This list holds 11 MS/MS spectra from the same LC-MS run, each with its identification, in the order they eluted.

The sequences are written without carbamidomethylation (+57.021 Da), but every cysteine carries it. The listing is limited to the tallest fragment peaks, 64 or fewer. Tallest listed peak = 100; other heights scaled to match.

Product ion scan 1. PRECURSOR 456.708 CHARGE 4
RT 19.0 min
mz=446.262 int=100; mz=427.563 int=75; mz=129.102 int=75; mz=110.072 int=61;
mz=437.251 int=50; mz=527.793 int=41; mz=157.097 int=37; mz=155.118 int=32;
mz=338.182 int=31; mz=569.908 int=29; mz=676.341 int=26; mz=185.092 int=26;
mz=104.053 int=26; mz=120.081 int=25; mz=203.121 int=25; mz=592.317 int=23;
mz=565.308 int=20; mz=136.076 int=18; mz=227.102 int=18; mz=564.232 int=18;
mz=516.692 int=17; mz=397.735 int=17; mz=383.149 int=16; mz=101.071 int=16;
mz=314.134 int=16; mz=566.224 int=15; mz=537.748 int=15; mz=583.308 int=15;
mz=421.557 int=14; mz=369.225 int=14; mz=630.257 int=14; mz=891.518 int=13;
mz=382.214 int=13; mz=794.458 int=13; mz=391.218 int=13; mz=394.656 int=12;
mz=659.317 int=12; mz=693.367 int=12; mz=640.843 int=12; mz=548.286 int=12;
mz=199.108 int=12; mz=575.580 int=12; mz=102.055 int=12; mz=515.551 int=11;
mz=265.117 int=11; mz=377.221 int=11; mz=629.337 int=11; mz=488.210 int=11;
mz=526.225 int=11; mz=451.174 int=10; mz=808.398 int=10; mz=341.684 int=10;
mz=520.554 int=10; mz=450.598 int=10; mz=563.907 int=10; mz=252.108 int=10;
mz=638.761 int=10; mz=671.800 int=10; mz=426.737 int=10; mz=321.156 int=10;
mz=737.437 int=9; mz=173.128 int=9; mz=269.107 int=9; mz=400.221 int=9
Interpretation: VMNHMHHEDQQVRY [99%]
Ion assignments: imm(Q) = 101.071, imm(E) = 102.055, imm(M) = 104.053, imm(H) = 110.072, imm(Y) = 136.076, a2 = 203.121, y2-17 = 321.156, y2 = 338.182, int. MNH = 383.149, y3 = 437.251, y8(2+) = 537.748, y4-17 = 548.286, y4 = 565.308, b9(2+) = 566.224, y13(3+) = 575.580, b10(2+) = 630.257, y10(2+) = 671.800, y5-17 = 676.341, y5 = 693.367, y6 = 808.398

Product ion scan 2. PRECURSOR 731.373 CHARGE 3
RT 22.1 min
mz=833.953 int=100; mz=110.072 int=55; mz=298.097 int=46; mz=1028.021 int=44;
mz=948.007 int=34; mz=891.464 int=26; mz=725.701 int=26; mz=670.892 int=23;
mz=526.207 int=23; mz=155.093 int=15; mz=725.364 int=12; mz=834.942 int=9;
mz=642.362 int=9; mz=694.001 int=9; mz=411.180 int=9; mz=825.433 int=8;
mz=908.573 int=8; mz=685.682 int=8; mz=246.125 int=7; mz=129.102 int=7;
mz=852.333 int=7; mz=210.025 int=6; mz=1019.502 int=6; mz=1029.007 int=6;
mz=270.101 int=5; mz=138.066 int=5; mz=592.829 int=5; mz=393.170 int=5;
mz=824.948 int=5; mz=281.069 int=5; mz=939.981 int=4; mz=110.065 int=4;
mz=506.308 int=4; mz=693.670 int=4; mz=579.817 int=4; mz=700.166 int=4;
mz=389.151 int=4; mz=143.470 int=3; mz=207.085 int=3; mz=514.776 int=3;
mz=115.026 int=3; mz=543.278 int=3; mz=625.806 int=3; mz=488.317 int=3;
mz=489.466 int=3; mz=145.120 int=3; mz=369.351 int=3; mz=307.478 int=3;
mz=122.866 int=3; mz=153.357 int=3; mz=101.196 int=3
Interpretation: HCIDPNDSKHKRTDRSIL [90%]
Ion assignments: imm(H) = 110.072, a2 = 270.101, b2 = 298.097, int. CID = 389.151, b3-18 = 393.170, b3 = 411.180, y4 = 488.317, b4 = 526.207, y11(2+) = 670.892, y17(3+) = 685.682, precursor-18(3+) = 725.364, precursor-17(3+) = 725.701, y14-18(2+) = 824.948, y14-17(2+) = 825.433, y14(2+) = 833.953, b7 = 852.333, y15(2+) = 891.464, y16(2+) = 948.007, y17-17(2+) = 1019.502, y17(2+) = 1028.021

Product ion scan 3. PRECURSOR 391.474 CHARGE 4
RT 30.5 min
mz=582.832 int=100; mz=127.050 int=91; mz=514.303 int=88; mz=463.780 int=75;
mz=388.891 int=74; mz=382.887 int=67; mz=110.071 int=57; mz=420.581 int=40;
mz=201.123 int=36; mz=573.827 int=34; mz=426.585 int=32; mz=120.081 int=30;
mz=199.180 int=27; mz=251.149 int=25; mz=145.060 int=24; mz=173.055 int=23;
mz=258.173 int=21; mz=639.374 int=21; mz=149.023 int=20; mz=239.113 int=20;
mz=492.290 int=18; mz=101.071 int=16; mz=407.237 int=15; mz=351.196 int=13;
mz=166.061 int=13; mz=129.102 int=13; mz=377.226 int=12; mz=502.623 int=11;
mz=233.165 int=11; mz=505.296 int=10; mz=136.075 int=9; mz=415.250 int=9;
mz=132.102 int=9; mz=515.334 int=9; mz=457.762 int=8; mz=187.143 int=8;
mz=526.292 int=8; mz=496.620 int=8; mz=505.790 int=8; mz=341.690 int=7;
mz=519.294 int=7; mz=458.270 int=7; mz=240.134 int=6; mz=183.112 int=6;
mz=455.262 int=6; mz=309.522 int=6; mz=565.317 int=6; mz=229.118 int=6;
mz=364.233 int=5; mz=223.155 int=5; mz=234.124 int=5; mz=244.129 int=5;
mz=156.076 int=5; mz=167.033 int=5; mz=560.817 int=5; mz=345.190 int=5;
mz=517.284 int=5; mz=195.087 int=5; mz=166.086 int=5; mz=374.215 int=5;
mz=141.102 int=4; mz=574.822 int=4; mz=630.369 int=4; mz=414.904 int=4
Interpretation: GDIIHTPAKDRRAL [99%]
Ion assignments: imm(H) = 110.071, y1 = 132.102, a2 = 145.060, b2 = 173.055, int. DI-28 = 201.123, int. IH-28 = 223.155, int. DI = 229.118, int. HT = 239.113, int. KD = 244.129, int. IH = 251.149, y4(2+) = 258.173, y8(3+) = 309.522, int. IIH = 364.233, y10(3+) = 388.891, y7(2+) = 415.250, y11(3+) = 426.585, y8-17(2+) = 455.262, y8(2+) = 463.780, y13(3+) = 502.623, y9-18(2+) = 505.296, y9-17(2+) = 505.790, y9(2+) = 514.303, y10-18(2+) = 573.827, y10(2+) = 582.832, y5 = 630.369, y11(2+) = 639.374

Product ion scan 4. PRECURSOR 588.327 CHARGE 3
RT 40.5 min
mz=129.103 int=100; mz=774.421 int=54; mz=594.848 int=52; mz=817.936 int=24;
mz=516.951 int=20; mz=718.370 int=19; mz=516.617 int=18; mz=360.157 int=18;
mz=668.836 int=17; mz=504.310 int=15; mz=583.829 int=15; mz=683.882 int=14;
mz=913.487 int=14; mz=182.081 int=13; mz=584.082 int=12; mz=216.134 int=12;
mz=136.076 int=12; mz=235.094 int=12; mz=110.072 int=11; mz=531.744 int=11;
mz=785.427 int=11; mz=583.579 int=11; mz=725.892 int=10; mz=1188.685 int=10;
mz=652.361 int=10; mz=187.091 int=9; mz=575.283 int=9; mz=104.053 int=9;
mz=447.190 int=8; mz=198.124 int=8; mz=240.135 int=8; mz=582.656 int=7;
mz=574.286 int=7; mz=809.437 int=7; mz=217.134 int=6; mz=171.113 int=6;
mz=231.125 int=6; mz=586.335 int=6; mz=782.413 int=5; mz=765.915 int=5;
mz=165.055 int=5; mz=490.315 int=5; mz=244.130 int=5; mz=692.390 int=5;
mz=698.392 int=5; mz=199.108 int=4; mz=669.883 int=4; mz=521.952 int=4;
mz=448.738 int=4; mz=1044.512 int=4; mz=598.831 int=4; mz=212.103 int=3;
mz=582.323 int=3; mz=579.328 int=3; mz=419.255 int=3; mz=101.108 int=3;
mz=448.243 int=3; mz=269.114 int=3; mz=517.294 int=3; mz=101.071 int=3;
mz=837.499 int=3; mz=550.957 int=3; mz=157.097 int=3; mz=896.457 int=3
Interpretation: KSPFDPNNKRVKGIY [90%]
Ion assignments: a1 = 101.108, imm(Y) = 136.076, b3(2+) = 157.097, y1 = 182.081, b2-18 = 198.124, b2-17 = 199.108, b2 = 216.134, int. PFD = 360.157, int. SPFD = 447.190, y13(3+) = 516.617, y13(3+) isotope = 516.951, b5 = 575.283, precursor-18(3+) = 582.323, precursor-18(3+) isotope = 582.656, y10-17(2+) = 586.335, y10(2+) = 594.848, y11(2+) = 652.361, y12(2+) = 725.892, y13(2+) = 774.421, y14(2+) = 817.936, y10 = 1188.685

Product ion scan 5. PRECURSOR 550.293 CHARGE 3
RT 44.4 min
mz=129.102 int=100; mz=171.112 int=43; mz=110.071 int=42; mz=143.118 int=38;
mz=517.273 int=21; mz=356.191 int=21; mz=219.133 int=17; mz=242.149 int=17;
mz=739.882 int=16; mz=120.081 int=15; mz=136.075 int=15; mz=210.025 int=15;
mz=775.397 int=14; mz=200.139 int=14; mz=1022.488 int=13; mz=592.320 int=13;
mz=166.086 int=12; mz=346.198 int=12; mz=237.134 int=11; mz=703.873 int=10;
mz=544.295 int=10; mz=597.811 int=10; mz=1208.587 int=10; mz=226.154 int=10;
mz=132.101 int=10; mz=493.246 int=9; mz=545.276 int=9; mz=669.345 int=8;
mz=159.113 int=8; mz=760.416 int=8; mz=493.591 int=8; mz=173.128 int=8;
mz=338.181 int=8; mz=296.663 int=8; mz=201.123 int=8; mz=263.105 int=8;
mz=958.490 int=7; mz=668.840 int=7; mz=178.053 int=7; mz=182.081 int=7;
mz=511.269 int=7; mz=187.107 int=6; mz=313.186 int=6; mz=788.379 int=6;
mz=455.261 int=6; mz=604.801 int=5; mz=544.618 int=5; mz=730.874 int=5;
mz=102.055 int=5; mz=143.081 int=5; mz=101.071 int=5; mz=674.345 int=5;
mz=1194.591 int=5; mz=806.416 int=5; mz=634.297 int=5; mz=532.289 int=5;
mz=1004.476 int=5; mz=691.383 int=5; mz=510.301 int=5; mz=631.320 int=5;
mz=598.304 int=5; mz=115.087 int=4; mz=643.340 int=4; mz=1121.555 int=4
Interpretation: VAAAKSVSEDVHVHSL [99%]
Ion assignments: imm(E) = 102.055, imm(H) = 110.071, int. AA-28 = 115.087, y1 = 132.101, int. AA = 143.081, a2 = 143.118, int. SV-28 = 159.113, b2 = 171.112, int. SV = 187.107, int. AK = 200.139, y2-18 = 201.123, y2 = 219.133, int. VH = 237.134, b3 = 242.149, y5(2+) = 296.663, b4 = 313.186, y3-18 = 338.181, y6(2+) = 346.198, y3 = 356.191, y4 = 455.261, y14(3+) = 493.591, b6-18 = 510.301, precursor-17(3+) = 544.618, y5 = 592.320, b12(2+) = 597.811, y11(2+) = 604.801, y12(2+) = 668.840, y12(2+) isotope = 669.345, y6 = 691.383, y14-18(2+) = 730.874, y14(2+) = 739.882, y15(2+) = 775.397, y7 = 806.416, b10 = 958.490, y9-18 = 1004.476, y9 = 1022.488, y10 = 1121.555, y11 = 1208.587

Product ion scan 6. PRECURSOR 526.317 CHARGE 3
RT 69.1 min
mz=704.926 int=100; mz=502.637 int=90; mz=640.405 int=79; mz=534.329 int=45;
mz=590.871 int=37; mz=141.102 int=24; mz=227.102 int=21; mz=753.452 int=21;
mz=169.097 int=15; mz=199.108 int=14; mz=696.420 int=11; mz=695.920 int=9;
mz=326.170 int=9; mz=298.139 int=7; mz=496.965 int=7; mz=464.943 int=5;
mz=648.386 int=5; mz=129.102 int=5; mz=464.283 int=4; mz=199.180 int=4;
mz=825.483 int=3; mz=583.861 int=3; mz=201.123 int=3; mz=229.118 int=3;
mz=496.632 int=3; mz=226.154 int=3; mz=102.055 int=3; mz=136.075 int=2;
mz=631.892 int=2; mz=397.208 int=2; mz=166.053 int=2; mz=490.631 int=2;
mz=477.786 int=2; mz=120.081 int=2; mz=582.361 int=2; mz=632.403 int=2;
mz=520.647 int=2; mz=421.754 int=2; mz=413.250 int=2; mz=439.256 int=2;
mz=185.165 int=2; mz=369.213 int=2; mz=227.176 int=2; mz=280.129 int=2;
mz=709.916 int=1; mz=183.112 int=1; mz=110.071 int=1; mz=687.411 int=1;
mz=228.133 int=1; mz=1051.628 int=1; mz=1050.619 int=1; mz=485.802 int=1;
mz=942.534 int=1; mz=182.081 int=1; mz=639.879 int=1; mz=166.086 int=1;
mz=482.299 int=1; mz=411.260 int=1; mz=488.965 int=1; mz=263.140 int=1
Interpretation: APEVLPKPRMRGLL [99%]
Ion assignments: imm(E) = 102.055, a2 = 141.102, b2 = 169.097, int. PE-28 = 199.108, int. EV-28 = 201.123, int. PK = 226.154, int. PE = 227.102, y2-18 = 227.176, int. EV = 229.118, b3-18 = 280.129, b3 = 298.139, int. PEV = 326.170, a4 = 369.213, b4 = 397.208, y7(2+) = 421.754, int. PEVL = 439.256, y8(2+) = 485.802, y13(3+) = 502.637, y9(2+) = 534.329, y10-17(2+) = 582.361, y10(2+) = 590.871, y11-17(2+) = 631.892, y11(2+) = 640.405, y12-18(2+) = 695.920, y12-17(2+) = 696.420, y12(2+) = 704.926, y13(2+) = 753.452, y7-17 = 825.483, y9-17 = 1050.619, y9-17 isotope = 1051.628

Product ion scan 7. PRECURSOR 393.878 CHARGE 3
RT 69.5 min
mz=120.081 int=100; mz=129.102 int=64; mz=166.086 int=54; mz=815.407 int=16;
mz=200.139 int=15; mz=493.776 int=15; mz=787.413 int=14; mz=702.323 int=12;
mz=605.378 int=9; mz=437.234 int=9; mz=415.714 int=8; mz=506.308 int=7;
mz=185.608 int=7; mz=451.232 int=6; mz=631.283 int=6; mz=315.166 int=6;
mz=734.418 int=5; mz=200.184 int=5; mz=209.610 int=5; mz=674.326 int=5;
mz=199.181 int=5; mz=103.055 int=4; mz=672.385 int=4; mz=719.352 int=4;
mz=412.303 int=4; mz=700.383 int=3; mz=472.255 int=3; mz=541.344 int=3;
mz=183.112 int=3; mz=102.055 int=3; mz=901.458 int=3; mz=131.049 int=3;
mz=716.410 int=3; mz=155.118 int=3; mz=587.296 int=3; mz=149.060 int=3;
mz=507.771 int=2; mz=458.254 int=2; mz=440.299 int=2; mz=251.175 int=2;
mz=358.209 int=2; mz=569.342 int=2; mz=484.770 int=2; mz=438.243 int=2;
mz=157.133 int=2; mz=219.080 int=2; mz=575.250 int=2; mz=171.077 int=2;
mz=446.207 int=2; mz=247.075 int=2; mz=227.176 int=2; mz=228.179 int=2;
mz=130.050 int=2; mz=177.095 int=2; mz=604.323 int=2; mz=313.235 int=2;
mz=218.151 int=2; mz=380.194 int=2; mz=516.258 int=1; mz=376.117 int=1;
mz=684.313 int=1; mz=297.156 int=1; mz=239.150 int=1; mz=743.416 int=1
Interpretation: EGEKMVRALF [85%]
Ion assignments: a1 = 102.055, imm(F) = 120.081, y1 = 166.086, int. GEK-18 = 297.156, int. GEK = 315.166, b7(2+) = 415.714, int. VRAL = 440.299, int. GEKM = 446.207, b8(2+) = 451.232, int. MVRA = 458.254, y4 = 506.308, b9(2+) = 507.771, b5 = 575.250, y5 = 605.378, b8 = 901.458

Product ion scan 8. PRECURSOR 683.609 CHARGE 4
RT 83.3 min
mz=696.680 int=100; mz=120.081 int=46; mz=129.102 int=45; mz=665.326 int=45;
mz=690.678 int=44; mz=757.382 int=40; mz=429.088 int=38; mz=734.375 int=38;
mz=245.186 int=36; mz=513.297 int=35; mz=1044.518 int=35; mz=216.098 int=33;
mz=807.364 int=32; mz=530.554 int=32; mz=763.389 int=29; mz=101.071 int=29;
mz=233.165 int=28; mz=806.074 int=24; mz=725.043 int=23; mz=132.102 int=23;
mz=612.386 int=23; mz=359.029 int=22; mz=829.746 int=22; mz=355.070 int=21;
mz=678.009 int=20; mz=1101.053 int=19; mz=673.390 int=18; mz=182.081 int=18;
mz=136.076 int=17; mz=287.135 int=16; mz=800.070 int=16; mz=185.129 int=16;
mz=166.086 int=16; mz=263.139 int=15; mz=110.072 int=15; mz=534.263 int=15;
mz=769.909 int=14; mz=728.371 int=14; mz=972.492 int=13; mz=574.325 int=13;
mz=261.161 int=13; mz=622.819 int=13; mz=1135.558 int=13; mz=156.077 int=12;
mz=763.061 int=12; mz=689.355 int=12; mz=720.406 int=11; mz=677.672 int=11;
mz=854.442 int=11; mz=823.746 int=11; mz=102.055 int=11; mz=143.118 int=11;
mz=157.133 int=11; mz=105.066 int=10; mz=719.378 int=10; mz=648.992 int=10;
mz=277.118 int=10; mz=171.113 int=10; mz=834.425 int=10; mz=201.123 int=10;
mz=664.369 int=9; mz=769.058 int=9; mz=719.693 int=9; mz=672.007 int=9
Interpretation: SSSAKIVKPNGEKPDEFESGISQALL [90%]
Ion assignments: imm(Q) = 101.071, imm(E) = 102.055, imm(F) = 120.081, y1 = 132.102, y2 = 245.186, int. SQA = 287.135, b6 = 574.325, b7 = 673.390, b19(3+) = 677.672, b19(3+) isotope = 678.009, b20(3+) = 696.680, b21(3+) = 734.375, b22(3+) = 763.389, b15(2+) = 769.909, b23(3+) = 806.074, b24(3+) = 829.746, b16(2+) = 834.425, b18(2+) = 972.492, b20(2+) = 1044.518, b21(2+) = 1101.053, b22-18(2+) = 1135.558

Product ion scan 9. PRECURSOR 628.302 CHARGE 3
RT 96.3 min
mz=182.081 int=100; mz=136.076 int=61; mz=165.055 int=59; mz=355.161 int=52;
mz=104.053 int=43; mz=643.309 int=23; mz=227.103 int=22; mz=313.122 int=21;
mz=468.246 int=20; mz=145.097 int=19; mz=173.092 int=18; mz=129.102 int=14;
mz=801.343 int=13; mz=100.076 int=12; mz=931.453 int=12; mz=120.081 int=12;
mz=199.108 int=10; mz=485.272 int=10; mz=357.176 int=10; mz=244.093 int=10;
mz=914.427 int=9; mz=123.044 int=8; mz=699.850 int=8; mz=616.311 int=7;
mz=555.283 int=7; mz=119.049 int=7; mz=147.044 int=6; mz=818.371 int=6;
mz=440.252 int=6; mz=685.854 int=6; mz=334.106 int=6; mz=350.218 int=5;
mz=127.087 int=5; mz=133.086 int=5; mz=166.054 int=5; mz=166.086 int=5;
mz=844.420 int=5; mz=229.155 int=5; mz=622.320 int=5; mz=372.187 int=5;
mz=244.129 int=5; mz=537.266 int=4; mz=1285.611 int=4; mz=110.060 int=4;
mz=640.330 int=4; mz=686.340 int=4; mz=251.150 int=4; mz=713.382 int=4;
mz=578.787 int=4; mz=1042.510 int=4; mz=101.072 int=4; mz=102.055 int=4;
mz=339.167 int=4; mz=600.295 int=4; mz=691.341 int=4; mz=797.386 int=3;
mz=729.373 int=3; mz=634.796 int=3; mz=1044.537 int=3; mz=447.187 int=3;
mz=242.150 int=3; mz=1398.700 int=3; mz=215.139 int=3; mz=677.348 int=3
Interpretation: ATPEQISMDLKNELMY [90%]
Ion assignments: imm(Q) = 101.072, imm(E) = 102.055, imm(M) = 104.053, imm(Y) = 136.076, a2 = 145.097, b2 = 173.092, y1 = 182.081, a3 = 242.150, y2 = 313.122, int. SMD = 334.106, int. NEL-18 = 339.167, int. PEQ = 355.161, int. NEL = 357.176, int. KNE = 372.187, int. ISMD = 447.187, int. PEQI = 468.246, int. LKNE = 485.272, b6-18 = 622.320, b6 = 640.330, y6 = 797.386

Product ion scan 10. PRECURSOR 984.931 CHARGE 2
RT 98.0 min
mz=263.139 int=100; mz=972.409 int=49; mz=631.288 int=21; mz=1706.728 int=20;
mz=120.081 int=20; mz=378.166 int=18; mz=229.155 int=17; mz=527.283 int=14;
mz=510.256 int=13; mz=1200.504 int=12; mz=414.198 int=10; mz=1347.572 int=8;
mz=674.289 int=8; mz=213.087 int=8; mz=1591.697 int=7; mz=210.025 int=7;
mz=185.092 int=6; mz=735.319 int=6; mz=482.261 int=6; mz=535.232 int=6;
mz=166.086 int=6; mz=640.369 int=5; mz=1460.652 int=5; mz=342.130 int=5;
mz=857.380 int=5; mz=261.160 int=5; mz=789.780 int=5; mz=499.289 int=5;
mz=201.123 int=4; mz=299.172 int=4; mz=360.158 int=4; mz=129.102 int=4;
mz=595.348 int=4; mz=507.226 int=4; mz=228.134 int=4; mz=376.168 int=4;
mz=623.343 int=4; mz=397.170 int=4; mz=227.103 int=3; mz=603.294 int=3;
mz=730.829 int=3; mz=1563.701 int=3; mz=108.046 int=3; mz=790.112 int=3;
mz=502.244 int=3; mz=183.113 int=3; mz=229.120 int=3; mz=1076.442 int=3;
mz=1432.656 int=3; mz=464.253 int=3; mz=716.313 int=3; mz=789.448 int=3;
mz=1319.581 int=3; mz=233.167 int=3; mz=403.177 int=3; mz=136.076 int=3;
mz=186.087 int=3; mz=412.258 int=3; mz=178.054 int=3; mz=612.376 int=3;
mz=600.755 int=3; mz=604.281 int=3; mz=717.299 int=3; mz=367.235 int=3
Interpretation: MRDVEPEDPMFLMDPF [99%]
Ion assignments: imm(F) = 120.081, y1 = 166.086, int. DP-28 = 185.092, int. VE-28 = 201.123, int. DP = 213.087, int. EP = 227.103, int. VE = 229.120, int. FL-28 = 233.167, int. FL = 261.160, y2 = 263.139, int. PED = 342.130, y3-18 = 360.158, int. PMF = 376.168, y3 = 378.166, b3 = 403.177, b4 = 502.244, int. FLMD = 507.226, b9(2+) = 535.232, b10(2+) = 600.755, a5 = 603.294, y5-18 = 604.281, b5 = 631.288, b11(2+) = 674.289, b12(2+) = 730.829, int. PMFLMD = 735.319, b7 = 857.380, b8 = 972.409, b10 = 1200.504, a11 = 1319.581, b11 = 1347.572, a12 = 1432.656, b12 = 1460.652, a13 = 1563.701, b13 = 1591.697, b14 = 1706.728

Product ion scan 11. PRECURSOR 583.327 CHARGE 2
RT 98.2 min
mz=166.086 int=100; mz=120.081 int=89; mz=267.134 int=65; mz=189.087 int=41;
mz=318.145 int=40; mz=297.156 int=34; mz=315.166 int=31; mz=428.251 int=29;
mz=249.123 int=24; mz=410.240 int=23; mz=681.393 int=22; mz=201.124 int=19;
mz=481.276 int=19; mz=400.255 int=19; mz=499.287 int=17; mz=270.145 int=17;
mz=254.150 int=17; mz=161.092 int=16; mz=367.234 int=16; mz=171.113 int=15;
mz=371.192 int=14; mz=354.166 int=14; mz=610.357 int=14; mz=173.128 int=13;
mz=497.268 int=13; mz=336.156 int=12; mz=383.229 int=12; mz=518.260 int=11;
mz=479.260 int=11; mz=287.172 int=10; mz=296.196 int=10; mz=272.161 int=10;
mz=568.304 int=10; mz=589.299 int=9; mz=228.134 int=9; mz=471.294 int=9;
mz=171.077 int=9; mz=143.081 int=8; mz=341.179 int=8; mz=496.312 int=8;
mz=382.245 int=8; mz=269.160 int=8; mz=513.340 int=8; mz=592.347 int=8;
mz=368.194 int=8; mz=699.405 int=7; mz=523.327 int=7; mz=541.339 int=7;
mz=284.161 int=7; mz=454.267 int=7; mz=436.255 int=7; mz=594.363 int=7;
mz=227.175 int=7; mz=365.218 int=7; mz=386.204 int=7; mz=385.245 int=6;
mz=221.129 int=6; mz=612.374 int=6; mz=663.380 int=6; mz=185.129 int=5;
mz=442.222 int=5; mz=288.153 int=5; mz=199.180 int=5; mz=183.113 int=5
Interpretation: IGGSILASLSTF [99%]
Ion assignments: imm(F) = 120.081, int. ST-28 = 161.092, y1 = 166.086, int. ST-18 = 171.077, b2 = 171.113, int. SI-28 = 173.128, int. SI-18 = 183.113, int. LA = 185.129, int. ST = 189.087, int. IL-28 = 199.180, int. SI = 201.124, int. IL = 227.175, b3 = 228.134, y2-18 = 249.123, int. LAS-18 = 254.150, y2 = 267.134, int. SLS-18 = 270.145, int. LAS = 272.161, a4 = 287.172, int. SLS = 288.153, b4-18 = 297.156, b4 = 315.166, y3-18 = 336.156, y3 = 354.166, int. SILA = 385.245, a5 = 400.255, b5-18 = 410.240, b5 = 428.251, a6 = 513.340, b6-18 = 523.327, b6 = 541.339, b7-18 = 594.363, b7 = 612.374, b8-18 = 681.393, b8 = 699.405

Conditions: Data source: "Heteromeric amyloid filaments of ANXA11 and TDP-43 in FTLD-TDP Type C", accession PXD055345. Biological source: Homo sapiens. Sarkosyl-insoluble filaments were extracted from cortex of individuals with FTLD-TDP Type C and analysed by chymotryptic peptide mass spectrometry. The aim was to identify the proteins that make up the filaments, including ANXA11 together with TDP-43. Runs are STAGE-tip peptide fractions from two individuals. The digestion used chymotrypsin. MS instrument: Q Exactive Plus | fragmentation: HCD.